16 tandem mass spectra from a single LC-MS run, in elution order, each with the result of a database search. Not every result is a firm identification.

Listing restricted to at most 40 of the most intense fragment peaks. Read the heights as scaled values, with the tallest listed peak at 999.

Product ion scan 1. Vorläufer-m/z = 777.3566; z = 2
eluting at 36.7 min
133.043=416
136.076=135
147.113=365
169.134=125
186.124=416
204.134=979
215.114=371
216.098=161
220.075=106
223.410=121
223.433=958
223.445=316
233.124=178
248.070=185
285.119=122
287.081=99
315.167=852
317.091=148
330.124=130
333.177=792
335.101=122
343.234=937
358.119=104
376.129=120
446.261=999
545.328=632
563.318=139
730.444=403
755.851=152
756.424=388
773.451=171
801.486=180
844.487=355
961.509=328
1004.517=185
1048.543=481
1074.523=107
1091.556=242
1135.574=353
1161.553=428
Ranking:
1. AGSC[+57.0215]SSC[+57.0215]AGK[+43.0058]VIEGK	moderate
2. [+43.0058]-AGSC[+57.0215]SSC[+57.0215]AGKVIEGK	very low
The peaks do not settle the modification site.
Explained peaks, assuming the first:
133.043=416 <imm C(cam)>
136.076=135 <?>
147.113=365 <y1+>
169.134=125 <?>
186.124=416 <y2-H2O+>
204.134=979 <y2+>
215.114=371 <?>
216.098=161 <b3+>
220.075=106 <internal-SC[+57.0215]-CO>
223.410=121 <?>
223.433=958 <?>
223.445=316 <?>
233.124=178 <?>
248.070=185 <internal-SC[+57.0215]>
285.119=122 <?>
287.081=99 <?>
315.167=852 <y3-H2O+>
317.091=148 <internal-SC[+57.0215]S-H2O>
330.124=130 <?>
333.177=792 <y3+>
335.101=122 <internal-SC[+57.0215]S>
343.234=937 <?>
358.119=104 <b4-H2O+>
376.129=120 <b4+>
446.261=999 <y4+>
545.328=632 <y5+>
563.318=139 <?>
730.444=403 <?>
755.851=152 <?>
756.424=388 <y7-NH3+>
773.451=171 <y7+>
801.486=180 <?>
844.487=355 <y8+>
961.509=328 <?>
1004.517=185 <y9+>
1048.543=481 <?>
1074.523=107 <y10-NH3+>
1091.556=242 <y10+>
1135.574=353 <?>
1161.553=428 <y11-NH3+>

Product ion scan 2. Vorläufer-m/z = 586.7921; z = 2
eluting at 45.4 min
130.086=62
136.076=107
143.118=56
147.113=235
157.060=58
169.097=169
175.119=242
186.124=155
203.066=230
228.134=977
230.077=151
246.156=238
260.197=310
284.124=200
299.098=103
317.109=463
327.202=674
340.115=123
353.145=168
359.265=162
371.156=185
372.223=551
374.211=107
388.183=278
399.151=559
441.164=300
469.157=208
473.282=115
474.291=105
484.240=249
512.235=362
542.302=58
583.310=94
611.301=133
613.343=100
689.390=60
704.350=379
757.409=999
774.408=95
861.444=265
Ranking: no reliable match

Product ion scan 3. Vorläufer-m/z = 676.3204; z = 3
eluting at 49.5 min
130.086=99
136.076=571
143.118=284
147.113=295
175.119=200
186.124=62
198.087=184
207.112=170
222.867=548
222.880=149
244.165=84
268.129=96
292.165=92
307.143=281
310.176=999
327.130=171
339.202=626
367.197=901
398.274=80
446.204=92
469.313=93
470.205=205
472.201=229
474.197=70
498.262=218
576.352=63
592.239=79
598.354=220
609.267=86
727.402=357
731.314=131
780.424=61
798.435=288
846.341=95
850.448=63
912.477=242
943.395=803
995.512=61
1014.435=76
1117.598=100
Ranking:
1. AIK[+14.0157]AAEEANTAPDNFYC[+57.0215]K	high
PTMs: methylation on K3 and carbamidomethylation on C17; Chemical formula: C88H135N23O30S; Calculated mass: 2025.9466 Da; Matched intensity: 49%; Cleavages seen: 13 of 17
Explained peaks:
130.086=99 <y1-NH3+>
136.076=571 <imm Y>
143.118=284 <?>
147.113=295 <y1+>
175.119=200 <?>
186.124=62 <?>
198.087=184 <?>
207.112=170 <?>
222.867=548 <?>
222.880=149 <?>
244.165=84 <?>
268.129=96 <?>
292.165=92 <?>
307.143=281 <y2+>
310.176=999 <?>
327.130=171 <internal-PDN>
339.202=626 <?>
367.197=901 <?>
398.274=80 <b4+>
446.204=92 <?>
469.313=93 <b5+>
470.205=205 <y3+>
472.201=229 <y7++>
474.197=70 <internal-PDNF>
498.262=218 <b10-H2O++>
576.352=63 <?>
592.239=79 <?>
598.354=220 <b6+>
609.267=86 <?>
727.402=357 <b7+>
731.314=131 <y5+>
780.424=61 <b8-H2O+>
798.435=288 <b8+>
846.341=95 <y6+>
850.448=63 <?>
912.477=242 <b9+>
943.395=803 <y7+>
995.512=61 <b10-H2O+>
1014.435=76 <y8+>
1117.598=100 <?>

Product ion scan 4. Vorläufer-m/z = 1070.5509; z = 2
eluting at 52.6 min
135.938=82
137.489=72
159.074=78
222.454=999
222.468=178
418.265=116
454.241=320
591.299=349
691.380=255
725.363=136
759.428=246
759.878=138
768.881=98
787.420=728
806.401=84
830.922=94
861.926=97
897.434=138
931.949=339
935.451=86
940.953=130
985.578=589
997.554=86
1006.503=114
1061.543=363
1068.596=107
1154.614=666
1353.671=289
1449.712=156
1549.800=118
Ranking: unknown

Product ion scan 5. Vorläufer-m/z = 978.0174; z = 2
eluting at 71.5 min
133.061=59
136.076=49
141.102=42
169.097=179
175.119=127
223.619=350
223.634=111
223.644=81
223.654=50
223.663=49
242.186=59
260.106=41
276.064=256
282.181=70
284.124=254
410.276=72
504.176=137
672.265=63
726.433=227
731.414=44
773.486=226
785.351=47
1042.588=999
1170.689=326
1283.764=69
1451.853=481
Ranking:
1. DC[+57.0215]VEPAIKPGN[+0.9840]ATLTVIR	high
PTMs: carbamidomethylation on C2 and deamidation on N11; Chemical formula: C84H143N23O28S; Calculated mass: 1954.0194 Da; Matched intensity: 77%; Cleavages seen: 7 of 17
Explained peaks:
133.061=59 <?>
136.076=49 <?>
141.102=42 <internal-PA-CO>
169.097=179 <internal-PA>
175.119=127 <y1+>
223.619=350 <?>
223.634=111 <?>
223.644=81 <?>
223.654=50 <?>
223.663=49 <?>
242.186=59 <internal-IK>
260.106=41 <internal-C[+57.0215]V>
276.064=256 <b2+>
282.181=70 <internal-PAI>
284.124=254 <?>
410.276=72 <internal-PAIK>
504.176=137 <b4+>
672.265=63 <b6+>
726.433=227 <y14++>
731.414=44 <?>
773.486=226 <y7+>
785.351=47 <b7+>
1042.588=999 <y10+>
1170.689=326 <y11+>
1283.764=69 <y12+>
1451.853=481 <y14+>

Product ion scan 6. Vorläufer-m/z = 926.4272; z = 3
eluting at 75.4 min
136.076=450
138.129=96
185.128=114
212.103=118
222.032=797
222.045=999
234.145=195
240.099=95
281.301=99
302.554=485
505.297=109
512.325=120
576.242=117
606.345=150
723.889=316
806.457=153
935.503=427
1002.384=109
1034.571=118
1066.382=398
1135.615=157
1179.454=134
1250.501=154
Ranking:
1. YTEHGM[+15.9949]SEDLAYNNTVESITGTISK with an M+1 precursor	high
PTMs: oxidation on M6; Chemical formula: C117H182N30O46S; Calculated mass: 2775.2545 Da; Matched intensity: 45%; Cleavages seen: 10 of 24
Explained peaks:
136.076=450 <imm Y>
138.129=96 <?>
185.128=114 <internal-LA>
212.103=118 <?>
222.032=797 <?>
222.045=999 <?>
234.145=195 <y2+>
240.099=95 <?>
281.301=99 <?>
302.554=485 <?>
505.297=109 <y5+>
512.325=120 <?>
576.242=117 <?>
606.345=150 <y6+>
723.889=316 <?>
806.457=153 <y8+>
935.503=427 <y9+>
1002.384=109 <b9-CH4SO+>
1034.571=118 <y10+>
1066.382=398 <b9+>
1135.615=157 <y11+>
1179.454=134 <b10+>
1250.501=154 <b11+>

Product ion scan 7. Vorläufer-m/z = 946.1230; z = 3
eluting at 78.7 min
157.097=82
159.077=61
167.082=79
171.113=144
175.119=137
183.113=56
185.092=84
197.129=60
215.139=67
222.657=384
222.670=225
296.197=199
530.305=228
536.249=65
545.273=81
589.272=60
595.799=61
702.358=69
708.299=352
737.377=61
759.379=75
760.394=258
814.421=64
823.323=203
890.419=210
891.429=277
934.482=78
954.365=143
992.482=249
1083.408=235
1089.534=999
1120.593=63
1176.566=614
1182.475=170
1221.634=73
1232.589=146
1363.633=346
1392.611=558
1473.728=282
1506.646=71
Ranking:
1. SASDLPPHQEIGMPSLSPTMTEGNIAR	high
PTMs: none; Chemical formula: C119H194N34O42S2; Calculated mass: 2835.3531 Da; Matched intensity: 55%; Cleavages seen: 10 of 26
Explained peaks:
157.097=82 <internal-PS-CO>
159.077=61 <b2+>
167.082=79 <internal-PS-H2O>
171.113=144 <internal-IG>
175.119=137 <y1+>
183.113=56 <?>
185.092=84 <internal-PS>
197.129=60 <?>
215.139=67 <?>
222.657=384 <?>
222.670=225 <?>
296.197=199 <?>
530.305=228 <y5+>
536.249=65 <?>
545.273=81 <y10++>
589.272=60 <internal-PPHQE>
595.799=61 <?>
702.358=69 <internal-PPHQEI>
708.299=352 <?>
737.377=61 <y14++>
759.379=75 <?>
760.394=258 <y7+>
814.421=64 <?>
823.323=203 <?>
890.419=210 <?>
891.429=277 <y8+>
934.482=78 <?>
954.365=143 <?>
992.482=249 <y9+>
1083.408=235 <?>
1089.534=999 <y10+>
1120.593=63 <?>
1176.566=614 <y11+>
1182.475=170 <?>
1221.634=73 <?>
1232.589=146 <b12+>
1363.633=346 <b13+>
1392.611=558 <?>
1473.728=282 <y14+>
1506.646=71 <?>

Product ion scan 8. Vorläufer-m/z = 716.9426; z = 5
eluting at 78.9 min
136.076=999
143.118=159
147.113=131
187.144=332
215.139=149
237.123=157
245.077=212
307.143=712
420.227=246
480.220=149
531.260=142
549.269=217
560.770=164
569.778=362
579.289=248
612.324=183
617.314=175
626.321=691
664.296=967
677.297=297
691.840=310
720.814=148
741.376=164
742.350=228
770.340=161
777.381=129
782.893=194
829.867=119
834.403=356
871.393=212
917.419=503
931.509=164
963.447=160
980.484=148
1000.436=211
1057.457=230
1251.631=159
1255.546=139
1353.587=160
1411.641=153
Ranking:
1. AAETHKDNLSALMVTYPSTHGVYEEGIDEIC[+57.0215]K with an M+2 precursor	very high
PTMs: carbamidomethylation on C31; Chemical formula: C154H240N40O54S2; Calculated mass: 3577.6705 Da; Matched intensity: 73%; Cleavages seen: 16 of 31
Explained peaks:
136.076=999 <imm Y>
143.118=159 <?>
147.113=131 <y1+>
187.144=332 <?>
215.139=149 <?>
237.123=157 <?>
245.077=212 <internal-DE>
307.143=712 <y2+>
420.227=246 <y3+>
480.220=149 <internal-PSTHG>
531.260=142 <y4-H2O+>
549.269=217 <y4+>
560.770=164 <b11-H2O++>
569.778=362 <b11++>
579.289=248 <internal-PSTHGV>
612.324=183 <?>
617.314=175 <b12-H2O++>
626.321=691 <b12++>
664.296=967 <y5+>
677.297=297 <?>
691.840=310 <b13++>
720.814=148 <?>
741.376=164 <b14++>
742.350=228 <?>
770.340=161 <?>
777.381=129 <y6+>
782.893=194 <b15-H2O++>
829.867=119 <?>
834.403=356 <y7+>
871.393=212 <?>
917.419=503 <y16++>
931.509=164 <?>
963.447=160 <y8+>
980.484=148 <b9+>
1000.436=211 <?>
1057.457=230 <?>
1251.631=159 <b12+>
1255.546=139 <y10+>
1353.587=160 <?>
1411.641=153 <y12+>

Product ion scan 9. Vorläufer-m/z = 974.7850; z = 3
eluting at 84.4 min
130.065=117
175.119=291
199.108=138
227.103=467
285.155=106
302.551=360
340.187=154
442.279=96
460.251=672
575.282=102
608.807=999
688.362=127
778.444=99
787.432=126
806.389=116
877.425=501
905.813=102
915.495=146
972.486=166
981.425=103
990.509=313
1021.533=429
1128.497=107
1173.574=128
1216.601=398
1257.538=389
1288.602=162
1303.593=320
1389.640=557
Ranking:
1. KGHDDEGELFEFKTDEEQVIDGLDR with an M+1 precursor	very high
PTMs: none; Chemical formula: C125H189N33O48; Calculated mass: 2920.3363 Da; Matched intensity: 37%; Cleavages seen: 12 of 24
Explained peaks:
130.065=117 <?>
175.119=291 <y1+>
199.108=138 <?>
227.103=467 <?>
285.155=106 <?>
302.551=360 <?>
340.187=154 <?>
442.279=96 <?>
460.251=672 <y4+>
575.282=102 <y5+>
608.807=999 <?>
688.362=127 <y6+>
778.444=99 <?>
787.432=126 <y7+>
806.389=116 <?>
877.425=501 <?>
905.813=102 <?>
915.495=146 <y8+>
972.486=166 <?>
981.425=103 <b9+>
990.509=313 <?>
1021.533=429 <?>
1128.497=107 <b10+>
1173.574=128 <y10+>
1216.601=398 <?>
1257.538=389 <b11+>
1288.602=162 <y11+>
1303.593=320 <?>
1389.640=557 <y12+>

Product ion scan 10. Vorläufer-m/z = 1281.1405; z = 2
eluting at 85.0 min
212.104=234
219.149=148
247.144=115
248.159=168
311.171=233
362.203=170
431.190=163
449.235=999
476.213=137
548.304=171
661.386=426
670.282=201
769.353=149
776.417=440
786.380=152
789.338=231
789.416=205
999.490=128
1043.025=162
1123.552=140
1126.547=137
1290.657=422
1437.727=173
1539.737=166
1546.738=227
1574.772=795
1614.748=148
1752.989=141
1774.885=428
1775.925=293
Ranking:
1. VFDNPNVTVHFNTEAVDLVSNTK with an M+1 precursor	very high
PTMs: none; Chemical formula: C113H174N30O38; Calculated mass: 2559.2605 Da; Matched intensity: 78%; Cleavages seen: 13 of 22
Explained peaks:
212.104=234 <internal-NP>
219.149=148 <a2+>
247.144=115 <b2+>
248.159=168 <y2+>
311.171=233 <internal-PNV>
362.203=170 <y3+>
431.190=163 <?>
449.235=999 <y4+>
476.213=137 <b4+>
548.304=171 <y5+>
661.386=426 <y6+>
670.282=201 <b6-NH3+>
769.353=149 <b7-NH3+>
776.417=440 <y7+>
786.380=152 <b7+>
789.338=231 <?>
789.416=205 <?>
999.490=128 <?>
1043.025=162 <y19++>
1123.552=140 <b10+>
1126.547=137 <?>
1290.657=422 <y12+>
1437.727=173 <y13+>
1539.737=166 <?>
1546.738=227 <?>
1574.772=795 <y14+>
1614.748=148 <b14+>
1752.989=141 <?>
1774.885=428 <y16+>
1775.925=293 <?>

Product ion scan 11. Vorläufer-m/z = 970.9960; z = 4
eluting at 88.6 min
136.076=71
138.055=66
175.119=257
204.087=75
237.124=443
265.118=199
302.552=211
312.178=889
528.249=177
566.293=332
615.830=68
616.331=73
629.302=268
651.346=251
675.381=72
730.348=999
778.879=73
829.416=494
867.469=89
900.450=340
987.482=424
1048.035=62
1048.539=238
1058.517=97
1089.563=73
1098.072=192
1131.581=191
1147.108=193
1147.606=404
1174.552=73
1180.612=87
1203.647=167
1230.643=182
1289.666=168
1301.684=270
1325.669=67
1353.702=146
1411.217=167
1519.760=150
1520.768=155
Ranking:
1. TYVTERPVNAVAMSPLLDHVVLGGGQDASAVTTTDHR with an M+3 precursor	high
PTMs: none; Chemical formula: C166H269N49O56S; Calculated mass: 3876.9428 Da; Matched intensity: 83%; Cleavages seen: 17 of 36
Explained peaks:
136.076=71 <imm Y>
138.055=66 <?>
175.119=257 <y1+>
204.087=75 <?>
237.124=443 <a2+>
265.118=199 <b2+>
302.552=211 <?>
312.178=889 <y2+>
528.249=177 <y4+>
566.293=332 <b10++>
615.830=68 <b11++>
616.331=73 <b11++ isotope>
629.302=268 <y5+>
651.346=251 <b12++>
675.381=72 <internal-PLLDHV>
730.348=999 <y6+>
778.879=73 <?>
829.416=494 <y7+>
867.469=89 <?>
900.450=340 <y8+>
987.482=424 <y9+>
1048.035=62 <b19++>
1048.539=238 <b19++ isotope>
1058.517=97 <y10+>
1089.563=73 <?>
1098.072=192 <?>
1131.581=191 <b10+>
1147.108=193 <b21++>
1147.606=404 <b21++ isotope>
1174.552=73 <?>
1180.612=87 <?>
1203.647=167 <b22++>
1230.643=182 <b11+>
1289.666=168 <?>
1301.684=270 <b12+>
1325.669=67 <?>
1353.702=146 <?>
1411.217=167 <?>
1519.760=150 <b14+>
1520.768=155 <b14+ isotope>

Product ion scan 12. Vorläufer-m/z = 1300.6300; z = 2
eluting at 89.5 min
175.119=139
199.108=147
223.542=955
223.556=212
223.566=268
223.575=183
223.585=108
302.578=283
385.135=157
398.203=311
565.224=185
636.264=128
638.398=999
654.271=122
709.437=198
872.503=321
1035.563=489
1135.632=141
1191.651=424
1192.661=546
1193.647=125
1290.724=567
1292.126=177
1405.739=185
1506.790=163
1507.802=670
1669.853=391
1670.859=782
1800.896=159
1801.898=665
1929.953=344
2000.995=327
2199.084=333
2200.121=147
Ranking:
1. QGDTPTAQMYTDVGVYYAPGPVLR with an M+1 precursor	moderate
2. QGDTPTAQ[+0.9840]MYTDVGVYYAPGPVLR	very low
The 1 Da shift has two readings: isotope or deamidation.
Explained peaks, assuming the first:
175.119=139 <y1+>
199.108=147 <?>
223.542=955 <?>
223.556=212 <?>
223.566=268 <?>
223.575=183 <?>
223.585=108 <?>
302.578=283 <?>
385.135=157 <b4-NH3+>
398.203=311 <internal-PTAQ>
565.224=185 <?>
636.264=128 <?>
638.398=999 <y6+>
654.271=122 <b7-NH3+>
709.437=198 <y7+>
872.503=321 <y8+>
1035.563=489 <y9+>
1135.632=141 <?>
1191.651=424 <y11+>
1192.661=546 <y11+ isotope>
1193.647=125 <?>
1290.724=567 <y12+>
1292.126=177 <?>
1405.739=185 <y13+>
1506.790=163 <y14+>
1507.802=670 <y14+ isotope>
1669.853=391 <y15+>
1670.859=782 <y15+ isotope>
1800.896=159 <y16+>
1801.898=665 <y16+ isotope>
1929.953=344 <?>
2000.995=327 <?>
2199.084=333 <?>
2200.121=147 <?>

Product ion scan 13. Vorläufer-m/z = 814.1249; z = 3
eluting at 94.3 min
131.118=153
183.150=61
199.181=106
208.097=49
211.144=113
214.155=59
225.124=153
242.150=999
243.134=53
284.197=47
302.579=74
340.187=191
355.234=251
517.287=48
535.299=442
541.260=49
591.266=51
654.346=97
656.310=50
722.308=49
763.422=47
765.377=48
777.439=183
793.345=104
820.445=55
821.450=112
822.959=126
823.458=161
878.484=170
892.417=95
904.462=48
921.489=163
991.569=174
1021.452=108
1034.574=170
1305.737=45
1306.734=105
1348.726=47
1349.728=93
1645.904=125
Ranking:
1. IQIIGVEPLESNILTGGK[+43.0058]PGPHK	very low
Explained peaks:
131.118=153 <?>
183.150=61 <internal-PL-CO>
199.181=106 <?>
208.097=49 <?>
211.144=113 <internal-PL>
214.155=59 <a2+>
225.124=153 <b2-NH3+>
242.150=999 <b2+>
243.134=53 <internal-LE>
284.197=47 <internal-IIG>
302.579=74 <?>
340.187=191 <internal-EPL>
355.234=251 <b3+>
517.287=48 <?>
535.299=442 <y5+>
541.260=49 <internal-PLESN>
591.266=51 <?>
654.346=97 <internal-PLESNI>
656.310=50 <?>
722.308=49 <?>
763.422=47 <y7+>
765.377=48 <?>
777.439=183 <?>
793.345=104 <?>
820.445=55 <y8+>
821.450=112 <?>
822.959=126 <?>
823.458=161 <?>
878.484=170 <?>
892.417=95 <?>
904.462=48 <y9-NH3+>
921.489=163 <y9+>
991.569=174 <?>
1021.452=108 <?>
1034.574=170 <y10+>
1305.737=45 <?>
1306.734=105 <?>
1348.726=47 <y13+>
1349.728=93 <?>
1645.904=125 <?>

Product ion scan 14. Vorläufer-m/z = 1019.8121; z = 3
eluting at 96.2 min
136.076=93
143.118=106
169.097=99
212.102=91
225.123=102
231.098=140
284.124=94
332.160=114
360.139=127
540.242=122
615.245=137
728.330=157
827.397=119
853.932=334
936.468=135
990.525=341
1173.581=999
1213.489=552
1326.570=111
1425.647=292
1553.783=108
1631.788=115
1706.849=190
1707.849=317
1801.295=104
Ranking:
1. AYYFHGSSGENIVTEEVPADMEALVAEK with an M+1 precursor	low
Explained peaks:
136.076=93 <imm Y>
143.118=106 <?>
169.097=99 <internal-PA>
212.102=91 <?>
225.123=102 <?>
231.098=140 <internal-TE>
284.124=94 <internal-PAD>
332.160=114 <?>
360.139=127 <internal-TEE>
540.242=122 <?>
615.245=137 <internal-PADMEA>
728.330=157 <?>
827.397=119 <?>
853.932=334 <?>
936.468=135 <?>
990.525=341 <?>
1173.581=999 <y11+>
1213.489=552 <b11+>
1326.570=111 <b12+>
1425.647=292 <b13+>
1553.783=108 <?>
1631.788=115 <y15+>
1706.849=190 <?>
1707.849=317 <?>
1801.295=104 <?>

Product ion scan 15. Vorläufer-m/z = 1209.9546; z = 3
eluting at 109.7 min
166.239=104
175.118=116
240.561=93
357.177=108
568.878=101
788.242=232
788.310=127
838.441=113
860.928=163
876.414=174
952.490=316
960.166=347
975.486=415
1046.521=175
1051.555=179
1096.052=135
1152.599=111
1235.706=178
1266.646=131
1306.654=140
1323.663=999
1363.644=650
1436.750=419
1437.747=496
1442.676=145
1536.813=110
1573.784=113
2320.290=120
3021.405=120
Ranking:
1. MHNHLTAAVVSSDPLFLQEVIGNTVNGTTYAGLR with an M+2 precursor	moderate
2. MHNHLTAAVVSSDPLFLQ[+0.9840]EVIGNTVNGTTYAGLR with an M+1 precursor	very low
The 1 Da shift has two readings: isotope or deamidation.
Explained peaks, assuming the first:
166.239=104 <?>
175.118=116 <y1+>
240.561=93 <?>
357.177=108 <internal-QEV>
568.878=101 <?>
788.242=232 <?>
788.310=127 <?>
838.441=113 <y8+>
860.928=163 <b16++>
876.414=174 <b8+>
952.490=316 <y9+>
960.166=347 <?>
975.486=415 <b9+>
1046.521=175 <?>
1051.555=179 <y10+>
1096.052=135 <?>
1152.599=111 <y11+>
1235.706=178 <?>
1266.646=131 <y12+>
1306.654=140 <y13-NH3+>
1323.663=999 <y13+>
1363.644=650 <b13+>
1436.750=419 <y14+>
1437.747=496 <y28-H2O++>
1442.676=145 <b14-H2O+>
1536.813=110 <?>
1573.784=113 <b15+>
2320.290=120 <?>
3021.405=120 <?>

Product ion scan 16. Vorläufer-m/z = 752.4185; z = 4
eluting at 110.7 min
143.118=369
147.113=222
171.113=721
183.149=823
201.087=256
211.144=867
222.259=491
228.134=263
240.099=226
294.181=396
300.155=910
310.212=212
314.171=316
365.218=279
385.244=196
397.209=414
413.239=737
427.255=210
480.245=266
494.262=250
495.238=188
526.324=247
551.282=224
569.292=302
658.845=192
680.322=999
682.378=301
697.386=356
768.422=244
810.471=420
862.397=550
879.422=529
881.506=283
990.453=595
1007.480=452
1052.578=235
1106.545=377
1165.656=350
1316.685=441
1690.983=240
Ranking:
1. VAE[+14.0157]VIGNALKPGIETALPIVQQAGEEAFK	high
PTMs: methylation on E3; Chemical formula: C136H224N34O42; Calculated mass: 3005.6437 Da; Matched intensity: 84%; Cleavages seen: 16 of 28
Explained peaks:
143.118=369 <a2+>
147.113=222 <y1+>
171.113=721 <b2+>
183.149=823 <internal-LP-CO>
201.087=256 <internal-EA>
211.144=867 <internal-LP>
222.259=491 <?>
228.134=263 <internal-VQ>
240.099=226 <?>
294.181=396 <y2+>
300.155=910 <internal-GIE>
310.212=212 <internal-PIV>
314.171=316 <b3+>
365.218=279 <y3+>
385.244=196 <a4+>
397.209=414 <internal-PGIE>
413.239=737 <b4+>
427.255=210 <internal-AE[+14.0157]VI>
480.245=266 <?>
494.262=250 <y4+>
495.238=188 <y9-H2O++>
526.324=247 <b5+>
551.282=224 <?>
569.292=302 <internal-PGIETA>
658.845=192 <y12++>
680.322=999 <y6+>
682.378=301 <?>
697.386=356 <b7+>
768.422=244 <b8+>
810.471=420 <?>
862.397=550 <y8-NH3+>
879.422=529 <y8+>
881.506=283 <b9+>
990.453=595 <y9-NH3+>
1007.480=452 <y9+>
1052.578=235 <?>
1106.545=377 <y10+>
1165.656=350 <?>
1316.685=441 <y12+>
1690.983=240 <b17+>

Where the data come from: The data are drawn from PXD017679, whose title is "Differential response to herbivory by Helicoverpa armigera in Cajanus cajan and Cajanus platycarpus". Sampled organism(s): Cajanus cajan. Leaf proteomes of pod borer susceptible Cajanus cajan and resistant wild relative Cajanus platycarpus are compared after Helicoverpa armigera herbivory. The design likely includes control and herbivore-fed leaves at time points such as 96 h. Cleaved with trypsin. Mass spectrometer used: Q Exactive HF.